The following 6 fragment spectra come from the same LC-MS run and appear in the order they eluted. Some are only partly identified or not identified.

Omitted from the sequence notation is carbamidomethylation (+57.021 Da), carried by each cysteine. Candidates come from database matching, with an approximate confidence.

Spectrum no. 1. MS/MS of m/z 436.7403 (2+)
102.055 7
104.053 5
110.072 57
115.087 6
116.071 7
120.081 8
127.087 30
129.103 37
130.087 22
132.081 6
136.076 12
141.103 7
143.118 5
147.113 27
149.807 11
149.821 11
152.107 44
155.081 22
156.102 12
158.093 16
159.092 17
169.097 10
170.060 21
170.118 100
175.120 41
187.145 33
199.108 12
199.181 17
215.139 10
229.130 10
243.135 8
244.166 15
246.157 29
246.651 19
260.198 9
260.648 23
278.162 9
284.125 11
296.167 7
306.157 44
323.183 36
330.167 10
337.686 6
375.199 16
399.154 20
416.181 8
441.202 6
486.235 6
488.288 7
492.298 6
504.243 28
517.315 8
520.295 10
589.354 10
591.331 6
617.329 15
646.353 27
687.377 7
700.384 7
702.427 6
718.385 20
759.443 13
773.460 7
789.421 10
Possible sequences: {"GPEDIK(hib)K": 0.50}
Measured neutral mass: 871.466 Da
Ions assigned:
102.055 7 Imm-E
104.053 5 unassigned
110.072 57 unassigned
115.087 6 unassigned
116.071 7 unassigned
120.081 8 unassigned
127.087 30 a2
129.103 37 y1-H2O
130.087 22 y1-NH3
132.081 6 unassigned
136.076 12 unassigned
141.103 7 unassigned
143.118 5 unassigned
147.113 27 y1
149.807 11 unassigned
149.821 11 unassigned
152.107 44 unassigned
155.081 22 b2
156.102 12 unassigned
158.093 16 unassigned
159.092 17 unassigned
169.097 10 unassigned
170.060 21 unassigned
170.118 100 unassigned
175.120 41 unassigned
187.145 33 unassigned
199.108 12 unassigned
199.181 17 unassigned
215.139 10 unassigned
229.130 10 unassigned
243.135 8 unassigned
244.166 15 unassigned
246.157 29 unassigned
246.651 19 unassigned
260.198 9 unassigned
260.648 23 unassigned
278.162 9 unassigned
284.125 11 b3
296.167 7 unassigned
306.157 44 unassigned
323.183 36 unassigned
330.167 10 unassigned
337.686 6 unassigned
375.199 16 unassigned
399.154 20 b4
416.181 8 unassigned
441.202 6 unassigned
486.235 6 unassigned
488.288 7 unassigned
492.298 6 unassigned
504.243 28 unassigned
517.315 8 unassigned
520.295 10 unassigned
589.354 10 y4
591.331 6 unassigned
617.329 15 unassigned
646.353 27 unassigned
687.377 7 unassigned
700.384 7 y5-H2O
702.427 6 unassigned
718.385 20 unassigned
759.443 13 unassigned
773.460 7 unassigned
789.421 10 unassigned

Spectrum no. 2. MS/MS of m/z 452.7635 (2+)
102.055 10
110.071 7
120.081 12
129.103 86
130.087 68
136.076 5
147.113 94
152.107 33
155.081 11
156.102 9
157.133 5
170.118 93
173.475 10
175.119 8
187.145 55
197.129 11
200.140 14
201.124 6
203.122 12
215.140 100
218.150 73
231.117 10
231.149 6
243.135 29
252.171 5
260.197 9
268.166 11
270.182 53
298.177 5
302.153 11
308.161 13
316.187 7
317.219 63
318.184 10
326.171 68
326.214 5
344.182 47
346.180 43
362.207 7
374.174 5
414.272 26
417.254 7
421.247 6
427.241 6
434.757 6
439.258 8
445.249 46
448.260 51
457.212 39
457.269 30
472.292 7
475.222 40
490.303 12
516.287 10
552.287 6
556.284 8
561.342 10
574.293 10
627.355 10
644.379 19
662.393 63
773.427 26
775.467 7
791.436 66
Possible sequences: {"LEK(hib)MVAK": 0.90}
Matched intensity: 69%
Measured neutral mass: 903.512 Da
Order not shown by the fragments: none
Ions assigned:
102.055 10 Imm-E
110.071 7 unassigned
120.081 12 unassigned
129.103 86 y1-H2O
130.087 68 y1-NH3
136.076 5 unassigned
147.113 94 y1
152.107 33 unassigned
155.081 11 unassigned
156.102 9 unassigned
157.133 5 unassigned
170.118 93 unassigned
173.475 10 unassigned
175.119 8 unassigned
187.145 55 unassigned
197.129 11 unassigned
200.140 14 y2-H2O
201.124 6 y2-NH3
203.122 12 internal MV-CO
215.140 100 a2
218.150 73 y2
231.117 10 internal MV
231.149 6 unassigned
243.135 29 b2
252.171 5 unassigned
260.197 9 unassigned
268.166 11 unassigned
270.182 53 unassigned
298.177 5 unassigned
302.153 11 internal MVA
308.161 13 unassigned
316.187 7 internal EK(hib)-CO
317.219 63 y3
318.184 10 internal K(hib)M-CO
326.171 68 internal EK(hib)-H2O
326.214 5 unassigned
344.182 47 internal EK(hib)
346.180 43 internal K(hib)M
362.207 7 unassigned
374.174 5 unassigned
414.272 26 unassigned
417.254 7 unassigned
421.247 6 unassigned
427.241 6 unassigned
434.757 6 unassigned
439.258 8 b3-H2O
445.249 46 internal K(hib)MV
448.260 51 y4
457.212 39 internal EK(hib)M-H2O
457.269 30 b3
472.292 7 unassigned
475.222 40 internal EK(hib)M
490.303 12 unassigned
516.287 10 internal K(hib)MVA
552.287 6 unassigned
556.284 8 unassigned
561.342 10 unassigned
574.293 10 internal EK(hib)MV
627.355 10 unassigned
644.379 19 unassigned
662.393 63 y5
773.427 26 y6-H2O
775.467 7 unassigned
791.436 66 y6

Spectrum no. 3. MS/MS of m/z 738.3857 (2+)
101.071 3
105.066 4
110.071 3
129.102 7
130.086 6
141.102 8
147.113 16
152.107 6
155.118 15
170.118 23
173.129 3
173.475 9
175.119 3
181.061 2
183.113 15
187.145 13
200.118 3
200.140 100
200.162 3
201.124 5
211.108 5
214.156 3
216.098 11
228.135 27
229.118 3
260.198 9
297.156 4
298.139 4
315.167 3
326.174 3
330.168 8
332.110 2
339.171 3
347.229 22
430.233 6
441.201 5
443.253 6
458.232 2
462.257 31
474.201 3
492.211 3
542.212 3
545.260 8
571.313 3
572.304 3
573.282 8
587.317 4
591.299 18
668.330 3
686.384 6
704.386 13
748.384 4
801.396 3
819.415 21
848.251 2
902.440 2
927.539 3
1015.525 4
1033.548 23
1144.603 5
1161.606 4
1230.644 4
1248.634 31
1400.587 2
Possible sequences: {"NISQK(hib)DIEDSIK": 0.90}
Matched intensity: 73%
Measured neutral mass: 1474.757 Da
Order not shown by the fragments: N1-I2
Ions assigned:
101.071 3 Imm-Q
105.066 4 unassigned
110.071 3 unassigned
129.102 7 y1-H2O
130.086 6 y1-NH3
141.102 8 unassigned
147.113 16 y1
152.107 6 unassigned
155.118 15 unassigned
170.118 23 unassigned
173.129 3 internal IS-CO
173.475 9 unassigned
175.119 3 unassigned
181.061 2 unassigned
183.113 15 internal IS-H2O
187.145 13 unassigned
200.118 3 unassigned
200.140 100 a2
200.162 3 unassigned
201.124 5 internal IS
211.108 5 b2-NH3
214.156 3 unassigned
216.098 11 internal SQ
228.135 27 b2
229.118 3 internal DI
260.198 9 y2
297.156 4 b3-H2O
298.139 4 b3-NH3
315.167 3 b3
326.174 3 unassigned
330.168 8 internal K(hib)D
332.110 2 internal EDS
339.171 3 unassigned
347.229 22 y3
430.233 6 internal SQK(hib)
441.201 5 unassigned
443.253 6 internal K(hib)DI
458.232 2 unassigned
462.257 31 y4
474.201 3 unassigned
492.211 3 unassigned
542.212 3 unassigned
545.260 8 internal SQK(hib)D
571.313 3 internal QK(hib)DI
572.304 3 y9-H2O++
573.282 8 unassigned
587.317 4 unassigned
591.299 18 y5
668.330 3 unassigned
686.384 6 unassigned
704.386 13 y6
748.384 4 unassigned
801.396 3 y7-H2O
819.415 21 y7
848.251 2 unassigned
902.440 2 unassigned
927.539 3 unassigned
1015.525 4 y8-H2O
1033.548 23 y8
1144.603 5 unassigned
1161.606 4 y9
1230.644 4 unassigned
1248.634 31 y10
1400.587 2 unassigned

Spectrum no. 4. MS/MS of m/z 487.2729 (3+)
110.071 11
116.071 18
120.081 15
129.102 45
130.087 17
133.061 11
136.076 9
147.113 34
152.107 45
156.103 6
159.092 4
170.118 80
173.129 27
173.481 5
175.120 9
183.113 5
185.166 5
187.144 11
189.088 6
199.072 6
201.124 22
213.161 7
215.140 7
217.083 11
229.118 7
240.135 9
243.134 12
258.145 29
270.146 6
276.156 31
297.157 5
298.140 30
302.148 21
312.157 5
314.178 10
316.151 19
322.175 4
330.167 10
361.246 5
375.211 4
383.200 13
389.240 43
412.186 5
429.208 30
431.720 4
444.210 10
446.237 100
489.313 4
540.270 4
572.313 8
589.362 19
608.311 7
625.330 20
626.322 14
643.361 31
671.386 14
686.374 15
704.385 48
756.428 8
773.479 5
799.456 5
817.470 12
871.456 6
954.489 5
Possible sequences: {"KANDK(hib)LDTVLEK": 0.90}
Matched intensity: 45%
Measured neutral mass: 1458.797 Da
Order not shown by the fragments: K1-D4, T8-V9
Ions assigned:
110.071 11 unassigned
116.071 18 unassigned
120.081 15 unassigned
129.102 45 y1-H2O
130.087 17 y1-NH3
133.061 11 unassigned
136.076 9 unassigned
147.113 34 y1
152.107 45 unassigned
156.103 6 unassigned
159.092 4 unassigned
170.118 80 unassigned
173.129 27 unassigned
173.481 5 unassigned
175.120 9 unassigned
183.113 5 b2-NH3
185.166 5 unassigned
187.144 11 unassigned
189.088 6 unassigned
199.072 6 unassigned
201.124 22 unassigned
213.161 7 unassigned
215.140 7 unassigned
217.083 11 unassigned
229.118 7 unassigned
240.135 9 unassigned
243.134 12 unassigned
258.145 29 y2-H2O
270.146 6 unassigned
276.156 31 y2
297.157 5 b3-NH3
298.140 30 internal DTV-H2O
302.148 21 unassigned
312.157 5 internal LDT-H2O
314.178 10 unassigned
316.151 19 internal DTV
322.175 4 b5++
330.167 10 internal LDT
361.246 5 unassigned
375.211 4 unassigned
383.200 13 unassigned
389.240 43 y3
412.186 5 b4-NH3
429.208 30 b4
431.720 4 unassigned
444.210 10 internal NDK(hib)
446.237 100 unassigned
489.313 4 unassigned
540.270 4 unassigned
572.313 8 unassigned
589.362 19 y5
608.311 7 unassigned
625.330 20 b5-H2O
626.322 14 b5-NH3
643.361 31 unassigned
671.386 14 unassigned
686.374 15 y6-H2O
704.385 48 y6
756.428 8 b6
773.479 5 unassigned
799.456 5 y7-H2O
817.470 12 y7
871.456 6 b7
954.489 5 b8-H2O

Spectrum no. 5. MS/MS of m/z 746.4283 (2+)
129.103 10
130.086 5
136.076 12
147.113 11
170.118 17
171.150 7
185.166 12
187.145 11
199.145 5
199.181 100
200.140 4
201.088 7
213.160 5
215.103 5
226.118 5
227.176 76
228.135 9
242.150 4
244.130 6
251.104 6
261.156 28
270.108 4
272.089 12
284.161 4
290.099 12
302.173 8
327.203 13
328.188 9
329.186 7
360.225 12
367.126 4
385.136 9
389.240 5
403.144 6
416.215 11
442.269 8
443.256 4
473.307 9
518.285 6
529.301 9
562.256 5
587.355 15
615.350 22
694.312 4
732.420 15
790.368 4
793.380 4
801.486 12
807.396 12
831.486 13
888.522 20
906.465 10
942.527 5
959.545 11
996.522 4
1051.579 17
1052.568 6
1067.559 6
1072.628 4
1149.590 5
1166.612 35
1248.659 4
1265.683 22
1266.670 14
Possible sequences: {"ILVDYSK(hib)NLVNK": 0.90}
Matched intensity: 66%
Measured neutral mass: 1490.842 Da
Order not shown by the fragments: none
Ions assigned:
129.103 10 y1-H2O
130.086 5 y1-NH3
136.076 12 Imm-Y
147.113 11 y1
170.118 17 unassigned
171.150 7 unassigned
185.166 12 internal LV-CO
187.145 11 unassigned
199.145 5 unassigned
199.181 100 a2
200.140 4 internal NL-CO
201.088 7 unassigned
213.160 5 internal LV
215.103 5 internal VD
226.118 5 unassigned
227.176 76 b2
228.135 9 internal NL
242.150 4 unassigned
244.130 6 y2-NH3
251.104 6 internal YS
261.156 28 y2
270.108 4 unassigned
272.089 12 unassigned
284.161 4 internal SK(hib)-H2O
290.099 12 unassigned
302.173 8 internal SK(hib)
327.203 13 internal NLV
328.188 9 internal LVD
329.186 7 internal K(hib)N
360.225 12 y3
367.126 4 unassigned
385.136 9 unassigned
389.240 5 unassigned
403.144 6 unassigned
416.215 11 internal SK(hib)N
442.269 8 internal K(hib)NL
443.256 4 unassigned
473.307 9 y4
518.285 6 unassigned
529.301 9 internal SK(hib)NL
562.256 5 unassigned
587.355 15 y5
615.350 22 unassigned
694.312 4 unassigned
732.420 15 unassigned
790.368 4 unassigned
793.380 4 unassigned
801.486 12 y6
807.396 12 unassigned
831.486 13 unassigned
888.522 20 y7
906.465 10 unassigned
942.527 5 unassigned
959.545 11 unassigned
996.522 4 unassigned
1051.579 17 y8
1052.568 6 unassigned
1067.559 6 unassigned
1072.628 4 unassigned
1149.590 5 y9-NH3
1166.612 35 y9
1248.659 4 y10-NH3
1265.683 22 y10
1266.670 14 unassigned

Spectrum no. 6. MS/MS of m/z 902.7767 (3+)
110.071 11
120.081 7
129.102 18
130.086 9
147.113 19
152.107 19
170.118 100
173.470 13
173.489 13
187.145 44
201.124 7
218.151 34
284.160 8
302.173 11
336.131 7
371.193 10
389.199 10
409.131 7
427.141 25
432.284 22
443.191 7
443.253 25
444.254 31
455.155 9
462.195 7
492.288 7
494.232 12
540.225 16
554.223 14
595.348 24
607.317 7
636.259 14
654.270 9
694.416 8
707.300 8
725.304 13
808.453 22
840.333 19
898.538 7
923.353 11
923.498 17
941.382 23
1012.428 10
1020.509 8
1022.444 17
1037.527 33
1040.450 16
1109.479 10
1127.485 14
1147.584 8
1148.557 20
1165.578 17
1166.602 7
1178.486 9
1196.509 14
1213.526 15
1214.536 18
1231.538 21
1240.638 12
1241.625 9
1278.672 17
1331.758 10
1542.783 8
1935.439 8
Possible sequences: {"ECHLNADTVSSK(hib)LQNN(deam)NVYTIAK": 0.75, "ECHLNADTVSSK(hib)LQNNN(deam)VYTIAK": 0.10}
Measured neutral mass: 2705.308 Da
Ions assigned under the best match:
110.071 11 Imm-H
120.081 7 unassigned
129.102 18 y1-H2O
130.086 9 y1-NH3
147.113 19 y1
152.107 19 unassigned
170.118 100 unassigned
173.470 13 unassigned
173.489 13 unassigned
187.145 44 unassigned
201.124 7 y2-NH3
218.151 34 y2
284.160 8 internal SK(hib)-H2O
302.173 11 internal SK(hib)
336.131 7 unassigned
371.193 10 unassigned
389.199 10 unassigned
409.131 7 b3-H2O
427.141 25 b3
432.284 22 y4
443.191 7 internal NN(deam)NV
443.253 25 unassigned
444.254 31 unassigned
455.155 9 unassigned
462.195 7 unassigned
492.288 7 unassigned
494.232 12 unassigned
540.225 16 b4
554.223 14 unassigned
595.348 24 y5
607.317 7 unassigned
636.259 14 b5-H2O
654.270 9 b5
694.416 8 y6
707.300 8 b6-H2O
725.304 13 b6
808.453 22 y7
840.333 19 b7
898.538 7 unassigned
923.353 11 unassigned
923.498 17 unassigned
941.382 23 b8
1012.428 10 unassigned
1020.509 8 y9-NH3
1022.444 17 b9-H2O
1037.527 33 y9
1040.450 16 b9
1109.479 10 b10-H2O
1127.485 14 b10
1147.584 8 y10-H2O
1148.557 20 y10-NH3
1165.578 17 unassigned
1166.602 7 unassigned
1178.486 9 unassigned
1196.509 14 b11-H2O
1213.526 15 unassigned
1214.536 18 unassigned
1231.538 21 unassigned
1240.638 12 unassigned
1241.625 9 unassigned
1278.672 17 y11
1331.758 10 unassigned
1542.783 8 unassigned
1935.439 8 unassigned

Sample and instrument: Origin (species): Mus musculus. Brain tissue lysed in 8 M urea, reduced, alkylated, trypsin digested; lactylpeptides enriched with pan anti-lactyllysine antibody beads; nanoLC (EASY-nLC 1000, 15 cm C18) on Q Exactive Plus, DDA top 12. The protease here was trypsin. Which instrument and fragmentation? Q Exactive Plus and HCD.